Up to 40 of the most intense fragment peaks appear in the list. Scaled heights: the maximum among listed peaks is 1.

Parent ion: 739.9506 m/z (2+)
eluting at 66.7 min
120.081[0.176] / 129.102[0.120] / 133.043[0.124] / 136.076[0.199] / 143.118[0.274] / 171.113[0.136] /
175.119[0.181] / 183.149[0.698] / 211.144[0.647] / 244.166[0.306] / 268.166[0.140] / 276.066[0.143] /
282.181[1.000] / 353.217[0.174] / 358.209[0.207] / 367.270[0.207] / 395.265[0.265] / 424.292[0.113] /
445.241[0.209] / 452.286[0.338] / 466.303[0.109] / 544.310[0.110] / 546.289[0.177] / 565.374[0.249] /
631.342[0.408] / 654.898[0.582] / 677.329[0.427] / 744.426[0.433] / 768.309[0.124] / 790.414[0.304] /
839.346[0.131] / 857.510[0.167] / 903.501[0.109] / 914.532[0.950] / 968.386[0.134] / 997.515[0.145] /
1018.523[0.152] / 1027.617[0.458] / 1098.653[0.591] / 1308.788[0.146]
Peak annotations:
244.166: y2
358.209: y3
445.241: y4
544.310: y5
631.342: y6
744.426: y7
857.510: y8
914.532: y9
1027.617: y10
1098.653: y11
1308.788: y13
654.898: y13++
171.113: b2
268.166: b3
452.286: b5
565.374: b6
129.102: y1-H2O
143.118: a2
424.292: a5
183.149: int(PL-CO)
211.144: int(PL)
282.181: int(PLA)
395.265: int(PLAL)
Interpretation: AVPLALGLISVSNPK 99%
Elemental formula: C68H119N17O19 | Calculated mass: 1477.8868 Da | Error: -0.1 ppm | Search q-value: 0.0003 | Protein: 26S proteasome non-ATPase regulatory subunit 2 (PSYICH_LOCUS4281, A0A9P0CR93) | Species: Psylliodes chrysocephalus | Residues the ladder does not order: A1-V2, P14-K15

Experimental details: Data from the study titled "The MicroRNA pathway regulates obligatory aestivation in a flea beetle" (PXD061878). The specimen is from Psylliodes chrysocephalus. Whole bodies of four females pooled, urea/thiourea extraction, chloroform/methanol precipitation, trypsin digestion in RapiGest, C18 StageTip cleanup; nano-LC reversed phase on Q Exactive HF, data-dependent top-10 HCD, label-free quantification in MaxQuant. Conditions of this sample: material: whole body, adult females (pool of 4). Digested with trypsin. MS2 fragmentation method: HCD.